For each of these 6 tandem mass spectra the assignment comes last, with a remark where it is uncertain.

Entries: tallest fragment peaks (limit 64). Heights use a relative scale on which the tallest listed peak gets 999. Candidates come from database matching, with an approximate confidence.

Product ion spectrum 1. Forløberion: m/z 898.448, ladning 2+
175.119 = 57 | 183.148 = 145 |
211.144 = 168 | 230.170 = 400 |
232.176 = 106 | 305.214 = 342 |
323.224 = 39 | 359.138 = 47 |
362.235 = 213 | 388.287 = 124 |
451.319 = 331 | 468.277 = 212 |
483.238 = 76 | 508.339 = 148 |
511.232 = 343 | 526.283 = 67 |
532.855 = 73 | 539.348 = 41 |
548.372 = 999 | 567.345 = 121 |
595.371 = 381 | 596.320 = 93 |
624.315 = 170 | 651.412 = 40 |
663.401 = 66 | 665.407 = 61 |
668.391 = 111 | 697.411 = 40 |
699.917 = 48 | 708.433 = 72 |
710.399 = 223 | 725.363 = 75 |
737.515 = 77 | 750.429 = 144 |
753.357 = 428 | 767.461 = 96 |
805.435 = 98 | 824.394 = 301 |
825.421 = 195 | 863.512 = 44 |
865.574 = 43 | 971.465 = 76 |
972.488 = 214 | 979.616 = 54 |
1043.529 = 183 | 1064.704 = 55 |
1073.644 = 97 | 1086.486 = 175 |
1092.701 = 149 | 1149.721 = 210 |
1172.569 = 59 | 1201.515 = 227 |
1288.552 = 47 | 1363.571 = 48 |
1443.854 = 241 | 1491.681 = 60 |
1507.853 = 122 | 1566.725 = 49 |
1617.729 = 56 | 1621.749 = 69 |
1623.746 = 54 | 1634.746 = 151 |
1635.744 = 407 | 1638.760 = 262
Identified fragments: 451.319 y1, 508.339 y2, 595.371 y3, 710.399 y4, 825.421 y5, 972.488 y6, 1043.529 y7, 1172.569 y8, 362.235 b1, 511.232 b2, 624.315 b3, 753.357 b4, 824.394 b5, 971.465 b6, 1086.486 b7, 1201.515 b8, 1288.552 b9, 483.238 a2, 596.320 a3, 725.363 a4, 305.214 whole tag
Best match: [+304.2071]-GC[+45.9877]IEAFDDSGK[+304.2071] (90%)

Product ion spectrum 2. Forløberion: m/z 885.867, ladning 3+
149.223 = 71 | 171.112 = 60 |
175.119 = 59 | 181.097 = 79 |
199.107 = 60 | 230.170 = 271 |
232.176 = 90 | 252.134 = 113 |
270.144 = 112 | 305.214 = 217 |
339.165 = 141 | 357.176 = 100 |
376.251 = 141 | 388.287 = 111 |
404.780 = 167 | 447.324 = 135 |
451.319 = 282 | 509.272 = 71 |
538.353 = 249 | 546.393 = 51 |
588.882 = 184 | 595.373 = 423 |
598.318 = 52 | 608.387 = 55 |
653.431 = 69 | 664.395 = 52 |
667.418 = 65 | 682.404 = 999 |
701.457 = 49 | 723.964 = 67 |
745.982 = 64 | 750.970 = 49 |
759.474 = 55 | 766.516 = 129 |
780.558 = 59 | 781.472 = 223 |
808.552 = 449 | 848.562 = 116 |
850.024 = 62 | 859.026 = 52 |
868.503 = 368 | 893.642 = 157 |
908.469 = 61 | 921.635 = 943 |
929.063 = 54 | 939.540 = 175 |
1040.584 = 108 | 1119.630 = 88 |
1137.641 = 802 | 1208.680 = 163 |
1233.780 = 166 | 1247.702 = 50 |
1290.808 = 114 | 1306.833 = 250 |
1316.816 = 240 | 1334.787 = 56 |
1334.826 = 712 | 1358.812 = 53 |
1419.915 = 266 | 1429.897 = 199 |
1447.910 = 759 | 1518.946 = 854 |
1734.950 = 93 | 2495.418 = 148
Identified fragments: 451.319 y1, 538.353 y2, 595.373 y3, 682.404 y4, 781.472 y5, 868.503 y6, 939.540 y7, 1040.584 y8, 1137.641 y9, 1208.680 y10, 1734.950 y16, 376.251 b1, 808.552 b2, 404.780 b2^2+, 921.635 b3, 588.882 b6^2+, 1233.780 b7, 1334.826 b8, 1447.910 b9, 1518.946 b10, 859.026 b12^2+, 664.395 y4-18, 1119.630 y9-18, 608.387 b7-18^2+, 1316.816 b8-18, 1429.897 b9-18, 750.970 b10-18^2+, 850.024 b12-18^2+, 929.063 b14-18^2+, 780.558 a2, 893.642 a3, 1306.833 a8, 1419.915 a9, 171.112 internal PT-28, 181.097 internal PT-18, 199.107 internal PT, 252.134 internal APT-18, 270.144 internal APT, 357.176 internal PTAS, 546.393 internal K(tmtpro)I, 305.214 whole tag
Best match: (tmtpro)-AK(tmtpro)IPGTGTLAPTASVSGSK(tmtpro) (99%)
Chemical formula: C99[13C]21H206N24[15N]6O35
Intensity explained: 84%
Bond coverage: 16 of 18

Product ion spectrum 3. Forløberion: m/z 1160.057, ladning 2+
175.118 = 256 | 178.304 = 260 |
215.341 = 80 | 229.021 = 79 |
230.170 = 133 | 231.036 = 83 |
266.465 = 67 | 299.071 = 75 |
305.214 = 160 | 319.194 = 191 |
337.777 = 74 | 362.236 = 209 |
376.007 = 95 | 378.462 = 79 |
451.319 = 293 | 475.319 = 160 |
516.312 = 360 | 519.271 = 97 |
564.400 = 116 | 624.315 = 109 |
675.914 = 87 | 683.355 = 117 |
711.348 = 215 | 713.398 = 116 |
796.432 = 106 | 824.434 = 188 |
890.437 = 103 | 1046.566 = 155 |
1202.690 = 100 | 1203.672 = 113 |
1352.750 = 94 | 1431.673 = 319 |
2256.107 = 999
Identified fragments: 175.118 y1, 516.312 y4, 362.236 b1, 475.319 b2, 624.315 b3, 711.348 b4, 824.434 b5, 1431.673 y13-64, 683.355 a4, 796.432 a5, 305.214 whole tag
Best match: [+304.2071]-GLC[+45.9877]SLPSETTM[+15.9949]MADIVER (45%); else [+304.2071]-GLC[+45.9877]SLPSETTMM[+15.9949]ADIVER (45%)
The doubt is over which residue is modified.

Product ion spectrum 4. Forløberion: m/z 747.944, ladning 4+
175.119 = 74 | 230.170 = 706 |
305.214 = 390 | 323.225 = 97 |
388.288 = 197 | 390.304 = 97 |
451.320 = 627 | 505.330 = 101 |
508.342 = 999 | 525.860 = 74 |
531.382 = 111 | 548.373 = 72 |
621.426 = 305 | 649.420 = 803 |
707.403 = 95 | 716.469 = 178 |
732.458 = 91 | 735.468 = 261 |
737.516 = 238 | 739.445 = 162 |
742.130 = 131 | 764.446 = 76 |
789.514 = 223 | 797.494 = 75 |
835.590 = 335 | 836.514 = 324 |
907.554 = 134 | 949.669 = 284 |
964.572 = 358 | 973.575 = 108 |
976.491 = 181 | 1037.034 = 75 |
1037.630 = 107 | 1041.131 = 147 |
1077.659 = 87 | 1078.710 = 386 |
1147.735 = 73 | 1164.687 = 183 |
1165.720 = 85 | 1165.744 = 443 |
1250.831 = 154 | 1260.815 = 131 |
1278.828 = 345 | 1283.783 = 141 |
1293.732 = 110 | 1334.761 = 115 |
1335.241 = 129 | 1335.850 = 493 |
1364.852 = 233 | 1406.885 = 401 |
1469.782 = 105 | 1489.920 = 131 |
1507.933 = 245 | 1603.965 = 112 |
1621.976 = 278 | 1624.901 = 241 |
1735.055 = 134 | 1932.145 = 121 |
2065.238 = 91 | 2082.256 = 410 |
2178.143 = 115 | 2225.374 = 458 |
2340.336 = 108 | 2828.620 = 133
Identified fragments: 451.320 y1, 649.420 y3, 764.446 y4, 1283.783 y6, 1624.901 y9, 531.382 b2, 1364.852 b6, 2340.336 b12, 390.304 a1, 305.214 whole tag
Best match: (tmtpro)-ILSQWK(tmtpro)PEDSK(tmtpro)DPTK(tmtpro) (90%)
Chemical formula: C111[13C]28H226N24[15N]8O38
Intensity explained: 20%
Bond coverage: 6 of 14

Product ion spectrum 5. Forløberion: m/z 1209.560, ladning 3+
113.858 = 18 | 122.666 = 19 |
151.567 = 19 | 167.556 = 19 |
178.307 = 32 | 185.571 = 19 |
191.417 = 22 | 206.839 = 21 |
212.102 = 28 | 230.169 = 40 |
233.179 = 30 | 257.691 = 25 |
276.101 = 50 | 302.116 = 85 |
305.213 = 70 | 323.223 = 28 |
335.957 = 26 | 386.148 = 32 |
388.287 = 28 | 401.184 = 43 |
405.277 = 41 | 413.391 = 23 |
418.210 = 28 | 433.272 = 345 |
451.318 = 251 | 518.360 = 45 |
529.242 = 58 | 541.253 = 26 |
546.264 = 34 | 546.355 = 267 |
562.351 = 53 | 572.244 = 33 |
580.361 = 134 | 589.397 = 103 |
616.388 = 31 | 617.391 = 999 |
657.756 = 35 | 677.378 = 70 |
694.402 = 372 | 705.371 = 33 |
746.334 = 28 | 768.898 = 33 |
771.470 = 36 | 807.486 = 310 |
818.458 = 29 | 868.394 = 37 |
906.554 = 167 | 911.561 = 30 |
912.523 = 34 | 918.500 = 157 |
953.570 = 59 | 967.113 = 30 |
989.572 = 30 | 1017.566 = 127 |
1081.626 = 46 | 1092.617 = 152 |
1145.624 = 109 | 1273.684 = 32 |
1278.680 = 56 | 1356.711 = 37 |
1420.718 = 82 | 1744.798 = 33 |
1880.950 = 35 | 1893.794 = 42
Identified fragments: 451.318 y1, 580.361 y2, 694.402 y3, 807.486 y4, 906.554 y5, 1092.617 y7, 1278.680 y9, 433.272 b1, 546.355 b2, 617.391 b3, 771.470 b5, 918.500 b6, 1017.566 b7, 1145.624 b8, 1273.684 b9, 1420.718 b10, 562.351 y2-18, 677.378 y3-17, 953.570 b7-64, 1081.626 b8-64, 405.277 a1, 518.360 a2, 589.397 a3, 989.572 a7, 276.101 internal QM[+15.9949], 302.116 internal PGM[+15.9949], 401.184 internal PGM[+15.9949]V, 529.242 internal PGM[+15.9949]VQ, 305.213 whole tag
Best match: [+304.2071]-QLAPGM[+15.9949]VQQM[+15.9949]QSVC[+45.9877]SDC[+45.9877]NGEGEVINEK[+304.2071] (90%)

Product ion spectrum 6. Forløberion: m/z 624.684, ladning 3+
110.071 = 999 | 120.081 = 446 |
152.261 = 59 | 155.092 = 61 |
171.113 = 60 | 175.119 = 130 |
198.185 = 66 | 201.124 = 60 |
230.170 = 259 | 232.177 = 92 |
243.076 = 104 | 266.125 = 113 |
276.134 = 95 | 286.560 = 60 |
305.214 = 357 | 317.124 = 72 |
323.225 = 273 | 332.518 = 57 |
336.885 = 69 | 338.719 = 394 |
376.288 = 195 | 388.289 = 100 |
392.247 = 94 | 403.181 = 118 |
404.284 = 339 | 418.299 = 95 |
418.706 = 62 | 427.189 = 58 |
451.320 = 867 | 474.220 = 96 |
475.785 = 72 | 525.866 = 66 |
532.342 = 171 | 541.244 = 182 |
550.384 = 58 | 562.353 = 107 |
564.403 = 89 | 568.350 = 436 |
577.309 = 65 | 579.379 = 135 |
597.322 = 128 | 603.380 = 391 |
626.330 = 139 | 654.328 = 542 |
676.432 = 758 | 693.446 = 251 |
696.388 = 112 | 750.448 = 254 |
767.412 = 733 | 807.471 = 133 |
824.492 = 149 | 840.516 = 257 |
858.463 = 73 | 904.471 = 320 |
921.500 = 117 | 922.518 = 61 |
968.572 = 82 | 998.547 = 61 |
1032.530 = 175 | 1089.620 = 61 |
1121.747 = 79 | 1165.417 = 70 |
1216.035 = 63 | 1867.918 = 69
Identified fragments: 451.320 y1, 693.446 y3, 840.516 y4, 968.572 y5, 392.247 b1, 541.244 b2, 654.328 b3, 767.412 b4, 904.471 b5, 1032.530 b6, 562.353 y2-18, 475.785 y5-18^2+, 626.330 a3, 266.125 internal HQ, 276.134 internal QF, 110.071 immonium H, 120.081 immonium F, 305.214 whole tag
Best match: [+304.2071]-SC[+45.9877]LLHQFIEK[+304.2071] (90%)

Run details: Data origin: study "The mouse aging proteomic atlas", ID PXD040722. In terms of species, the sample is from Mus musculus. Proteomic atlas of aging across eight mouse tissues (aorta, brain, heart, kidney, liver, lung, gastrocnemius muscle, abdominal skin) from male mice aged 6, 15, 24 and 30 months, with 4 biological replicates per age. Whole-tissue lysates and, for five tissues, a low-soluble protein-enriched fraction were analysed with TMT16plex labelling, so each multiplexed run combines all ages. The digestion used trypsin. Acquisition instrument: Orbitrap Fusion Lumos.